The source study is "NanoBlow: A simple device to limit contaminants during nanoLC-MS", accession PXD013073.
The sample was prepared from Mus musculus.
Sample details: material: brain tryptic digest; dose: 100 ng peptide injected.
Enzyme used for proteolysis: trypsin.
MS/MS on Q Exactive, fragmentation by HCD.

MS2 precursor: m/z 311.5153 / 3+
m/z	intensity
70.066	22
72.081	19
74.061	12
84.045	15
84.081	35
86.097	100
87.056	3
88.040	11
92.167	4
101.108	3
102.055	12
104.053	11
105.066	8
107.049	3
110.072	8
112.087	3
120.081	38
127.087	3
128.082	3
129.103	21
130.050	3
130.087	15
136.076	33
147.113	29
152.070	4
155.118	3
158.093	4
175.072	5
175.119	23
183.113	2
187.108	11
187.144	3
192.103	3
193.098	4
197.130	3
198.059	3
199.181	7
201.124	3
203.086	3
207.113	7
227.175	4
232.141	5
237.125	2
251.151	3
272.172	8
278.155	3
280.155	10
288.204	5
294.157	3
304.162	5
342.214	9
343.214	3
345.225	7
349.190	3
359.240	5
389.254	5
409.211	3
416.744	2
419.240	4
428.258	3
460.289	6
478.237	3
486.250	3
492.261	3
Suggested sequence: KAAALEAMK
How sure: confident
Share of listed intensity explained: 46%
Bonds covered: 5 of 8
Fragment annotation: {"147.113": "y1", "74.061": "y1++", "278.155": "y2", "349.190": "y3", "478.237": "y4", "342.214": "b4", "129.103": "y1-H2O", "130.087": "y1-NH3", "183.113": "b2-NH3", "127.087": "b3-H2O++", "101.108": "a1", "84.045": "imm(E-H2O)", "84.081": "imm(K-NH3)", "86.097": "imm(L/I)", "102.055": "imm(E)", "104.053": "imm(M)"}